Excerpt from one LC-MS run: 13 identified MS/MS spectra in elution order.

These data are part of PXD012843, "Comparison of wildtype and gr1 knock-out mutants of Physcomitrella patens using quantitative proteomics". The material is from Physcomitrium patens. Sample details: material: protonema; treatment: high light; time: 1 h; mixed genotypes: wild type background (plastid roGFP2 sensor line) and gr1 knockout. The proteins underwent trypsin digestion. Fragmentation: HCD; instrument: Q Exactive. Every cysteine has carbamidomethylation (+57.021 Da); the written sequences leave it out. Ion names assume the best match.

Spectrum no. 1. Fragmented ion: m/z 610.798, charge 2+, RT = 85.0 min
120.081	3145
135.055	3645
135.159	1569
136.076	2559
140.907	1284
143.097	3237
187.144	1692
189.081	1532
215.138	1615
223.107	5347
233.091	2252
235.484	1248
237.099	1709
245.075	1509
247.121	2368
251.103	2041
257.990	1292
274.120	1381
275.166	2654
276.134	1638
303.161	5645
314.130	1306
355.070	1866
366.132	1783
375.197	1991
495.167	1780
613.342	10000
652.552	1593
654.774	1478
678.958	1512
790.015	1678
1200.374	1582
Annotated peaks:
| m/z | ion |
|---|---|
| 613.34 | y6 |
| 251.10 | b2 |
| 366.13 | b3 |
| 495.17 | b4 |
| 233.09 | b2-H2O |
| 223.11 | a2 |
| 136.08 | immonium Y |
Rank 1: SYDELPAAAQR (fairly high)

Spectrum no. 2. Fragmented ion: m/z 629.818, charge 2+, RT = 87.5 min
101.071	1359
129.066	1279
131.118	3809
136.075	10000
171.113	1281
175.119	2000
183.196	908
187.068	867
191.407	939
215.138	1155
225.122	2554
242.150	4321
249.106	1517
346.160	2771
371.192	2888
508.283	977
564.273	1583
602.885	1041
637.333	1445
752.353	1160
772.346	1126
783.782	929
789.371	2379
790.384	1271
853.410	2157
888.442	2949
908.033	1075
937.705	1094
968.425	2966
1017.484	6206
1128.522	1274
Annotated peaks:
| m/z | ion |
|---|---|
| 175.12 | y1 |
| 789.37 | y6 |
| 888.44 | y7 |
| 1017.48 | y8 |
| 242.15 | b2 |
| 371.19 | b3 |
| 772.35 | y6-NH3 |
| 1128.52 | y9-NH3 |
| 564.27 | y9-H2O²⁺ |
| 225.12 | b2-NH3 |
| 101.07 | immonium Q |
Rank 1: LQEVQDELER (fairly high)

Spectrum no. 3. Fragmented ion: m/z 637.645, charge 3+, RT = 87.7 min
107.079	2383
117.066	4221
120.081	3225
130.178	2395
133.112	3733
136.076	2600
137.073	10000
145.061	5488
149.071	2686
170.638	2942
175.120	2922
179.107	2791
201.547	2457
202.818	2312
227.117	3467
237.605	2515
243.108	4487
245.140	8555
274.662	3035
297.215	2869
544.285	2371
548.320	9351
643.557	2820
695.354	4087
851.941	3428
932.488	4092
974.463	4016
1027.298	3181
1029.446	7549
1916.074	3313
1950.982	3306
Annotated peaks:
| m/z | ion |
|---|---|
| 175.12 | y1 |
| 548.32 | y4 |
| 274.66 | y4²⁺ |
| 695.35 | y5 |
| 145.06 | b2 |
| 544.29 | b6 |
| 974.46 | b10 |
| 117.07 | a2 |
| 243.11 | int GGQ |
| 120.08 | immonium F |
| 136.08 | immonium Y |
Rank 1: SGSGVRPGFEGGQM[Oxidation]PLYR (fairly high)

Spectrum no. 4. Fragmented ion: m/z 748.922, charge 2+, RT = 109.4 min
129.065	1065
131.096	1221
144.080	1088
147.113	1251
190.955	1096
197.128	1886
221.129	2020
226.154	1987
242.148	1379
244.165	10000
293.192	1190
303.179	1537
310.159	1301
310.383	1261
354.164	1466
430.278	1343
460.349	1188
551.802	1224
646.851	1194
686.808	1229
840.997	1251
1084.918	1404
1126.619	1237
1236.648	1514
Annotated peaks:
| m/z | ion |
|---|---|
| 147.11 | y1 |
| 244.17 | y2 |
| 242.15 | b2 |
| 226.15 | y2-H2O |
| 354.16 | b3-NH3 |
| 1236.65 | b11-NH3 |
Rank 1: QLEALNIVEKDPK (fairly high)

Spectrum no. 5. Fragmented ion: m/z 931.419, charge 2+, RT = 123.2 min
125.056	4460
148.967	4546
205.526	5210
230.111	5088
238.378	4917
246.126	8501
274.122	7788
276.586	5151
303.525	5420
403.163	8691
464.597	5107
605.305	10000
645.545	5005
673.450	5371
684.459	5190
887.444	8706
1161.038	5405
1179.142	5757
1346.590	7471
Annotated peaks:
| m/z | ion |
|---|---|
| 605.31 | y5 |
| 887.44 | y8 |
| 1346.59 | y12 |
| 274.12 | b2 |
| 403.16 | b3 |
| 246.13 | a2 |
Rank 1: CIEIACNNPANPGEFR (fairly high)

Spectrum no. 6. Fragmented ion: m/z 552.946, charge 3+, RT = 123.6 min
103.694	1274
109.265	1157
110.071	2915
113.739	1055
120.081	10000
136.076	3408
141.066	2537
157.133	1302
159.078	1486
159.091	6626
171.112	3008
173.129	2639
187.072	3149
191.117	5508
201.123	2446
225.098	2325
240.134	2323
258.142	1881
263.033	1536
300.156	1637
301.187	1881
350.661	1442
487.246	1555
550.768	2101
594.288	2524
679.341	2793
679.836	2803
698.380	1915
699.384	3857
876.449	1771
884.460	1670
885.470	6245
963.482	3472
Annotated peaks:
| m/z | ion |
|---|---|
| 301.19 | y3 |
| 876.45 | y8 |
| 963.48 | y9 |
| 550.77 | y10²⁺ |
| 594.29 | y11²⁺ |
| 679.34 | y13²⁺ |
| 187.07 | b2 |
| 300.16 | b3 |
| 159.08 | a2 |
| 110.07 | immonium H |
| 120.08 | immonium F |
| 679.84 | y13²⁺ isotope |
Rank 1: ADLAVSHSLDAEFGPK (fairly high)

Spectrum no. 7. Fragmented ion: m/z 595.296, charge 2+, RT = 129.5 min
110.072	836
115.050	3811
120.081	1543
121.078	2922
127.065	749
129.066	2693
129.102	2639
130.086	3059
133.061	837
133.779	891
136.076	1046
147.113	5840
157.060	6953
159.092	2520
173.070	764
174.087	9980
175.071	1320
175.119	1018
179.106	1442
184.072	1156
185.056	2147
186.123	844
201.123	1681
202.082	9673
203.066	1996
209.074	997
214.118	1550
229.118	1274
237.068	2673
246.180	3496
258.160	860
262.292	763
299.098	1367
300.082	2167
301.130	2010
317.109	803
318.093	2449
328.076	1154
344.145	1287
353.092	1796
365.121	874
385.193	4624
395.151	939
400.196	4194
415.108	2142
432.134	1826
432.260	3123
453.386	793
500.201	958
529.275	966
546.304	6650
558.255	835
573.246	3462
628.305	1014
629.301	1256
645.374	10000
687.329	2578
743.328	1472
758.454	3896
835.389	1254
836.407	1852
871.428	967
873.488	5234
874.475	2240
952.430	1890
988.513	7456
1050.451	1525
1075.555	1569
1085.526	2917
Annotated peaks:
| m/z | ion |
|---|---|
| 147.11 | y1 |
| 246.18 | y2 |
| 432.26 | y3 |
| 546.30 | y4 |
| 645.37 | y5 |
| 758.45 | y6 |
| 873.49 | y7 |
| 988.51 | y8 |
| 1075.56 | y9 |
| 202.08 | b2 |
| 317.11 | b3 |
| 432.13 | b4 |
| 129.10 | y1-H2O |
| 130.09 | y1-NH3 |
| 529.28 | y4-NH3 |
| 184.07 | b2-H2O |
| 185.06 | b2-NH3 |
| 299.10 | b3-H2O |
| 300.08 | b3-NH3 |
| 415.11 | b4-NH3 |
| 174.09 | a2 |
| 175.07 | int SD-CO |
| 186.12 | int VN-CO |
| 201.12 | int DI-CO |
| 203.07 | int SD |
| 214.12 | int VN |
| 229.12 | int DI |
| 301.13 | int NW |
| 318.09 | int SDD |
| 344.15 | int DDI |
| 400.20 | int VNW |
| 159.09 | immonium W |
Rank 1: NSDDIVNWVK (high)

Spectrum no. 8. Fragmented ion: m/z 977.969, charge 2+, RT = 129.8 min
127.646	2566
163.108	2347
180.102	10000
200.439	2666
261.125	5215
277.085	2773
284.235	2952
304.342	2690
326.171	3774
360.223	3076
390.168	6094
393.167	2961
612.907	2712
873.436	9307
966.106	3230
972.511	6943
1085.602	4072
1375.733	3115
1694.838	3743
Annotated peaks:
| m/z | ion |
|---|---|
| 360.22 | y3 |
| 873.44 | y7 |
| 972.51 | y8 |
| 1085.60 | y9 |
| 1694.84 | y14 |
| 261.13 | b2 |
| 390.17 | b3 |
| 326.17 | b3-CH4SO |
| 277.09 | int M[Oxidation]E |
Rank 1: LM[Oxidation]EYGEMLVQEQQNVK (fairly high)

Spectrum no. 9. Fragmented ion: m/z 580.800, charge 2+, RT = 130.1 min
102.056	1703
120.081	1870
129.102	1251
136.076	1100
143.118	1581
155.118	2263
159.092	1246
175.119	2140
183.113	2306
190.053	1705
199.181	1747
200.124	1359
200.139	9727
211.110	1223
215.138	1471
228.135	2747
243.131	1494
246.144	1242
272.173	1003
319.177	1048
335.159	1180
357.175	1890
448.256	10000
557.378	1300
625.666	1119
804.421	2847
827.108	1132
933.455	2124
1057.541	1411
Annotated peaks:
| m/z | ion |
|---|---|
| 448.26 | y4 |
| 804.42 | y7 |
| 933.46 | y8 |
| 228.14 | b2 |
| 357.18 | b3 |
| 129.10 | y1-H2O |
| 211.11 | b2-NH3 |
| 200.14 | a2 |
| 215.14 | int LE-CO |
| 243.13 | int LE |
| 102.06 | immonium E |
| 120.08 | immonium F |
Rank 1: NLENEIPGFK (fairly high)

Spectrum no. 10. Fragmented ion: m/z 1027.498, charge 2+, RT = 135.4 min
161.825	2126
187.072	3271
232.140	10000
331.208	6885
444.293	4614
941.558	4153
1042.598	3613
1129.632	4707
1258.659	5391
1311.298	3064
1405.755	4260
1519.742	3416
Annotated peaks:
| m/z | ion |
|---|---|
| 232.14 | y2 |
| 331.21 | y3 |
| 444.29 | y4 |
| 941.56 | y9 |
| 1042.60 | y10 |
| 1129.63 | y11 |
| 1258.66 | y12 |
| 1405.76 | y13 |
| 187.07 | b2 |
Rank 1: GESSSSGGFESTGLNNVIVGR (fairly high)

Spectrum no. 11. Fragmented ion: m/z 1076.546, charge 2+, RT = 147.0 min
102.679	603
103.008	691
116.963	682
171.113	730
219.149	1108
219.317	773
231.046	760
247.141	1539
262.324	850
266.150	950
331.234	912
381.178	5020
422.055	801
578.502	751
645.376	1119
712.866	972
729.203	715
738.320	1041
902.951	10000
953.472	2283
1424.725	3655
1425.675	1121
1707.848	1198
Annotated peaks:
| m/z | ion |
|---|---|
| 331.23 | y3 |
| 645.38 | y5 |
| 1424.73 | y12 |
| 712.87 | y12²⁺ |
| 1707.85 | y15 |
| 902.95 | y16²⁺ |
| 953.47 | y17²⁺ |
| 247.14 | b2 |
| 219.15 | a2 |
| 266.15 | int PPA |
| 381.18 | int PPAD |
Rank 1: VFTPPADPSETDHIWQLAK (fairly high)

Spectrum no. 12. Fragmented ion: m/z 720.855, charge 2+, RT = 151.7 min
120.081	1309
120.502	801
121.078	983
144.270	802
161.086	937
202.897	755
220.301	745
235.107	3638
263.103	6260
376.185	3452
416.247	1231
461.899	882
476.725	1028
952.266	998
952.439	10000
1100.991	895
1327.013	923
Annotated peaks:
| m/z | ion |
|---|---|
| 952.44 | y8 |
| 476.73 | y8²⁺ |
| 263.10 | b2 |
| 376.19 | b3 |
| 235.11 | a2 |
| 120.08 | immonium F |
Rank 1: DFLLPSDEYSVR (fairly high)

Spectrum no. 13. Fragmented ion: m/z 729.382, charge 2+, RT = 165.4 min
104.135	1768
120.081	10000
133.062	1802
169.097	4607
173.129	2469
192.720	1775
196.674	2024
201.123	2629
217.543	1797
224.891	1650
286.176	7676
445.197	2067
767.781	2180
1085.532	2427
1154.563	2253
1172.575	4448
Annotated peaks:
| m/z | ion |
|---|---|
| 286.18 | y3 |
| 201.12 | b2 |
| 445.20 | b4 |
| 1085.53 | b9 |
| 1172.58 | b10 |
| 1154.56 | b10-H2O |
| 173.13 | a2 |
| 169.10 | int PA |
Rank 1: SLEDIERELSPAV (fairly high)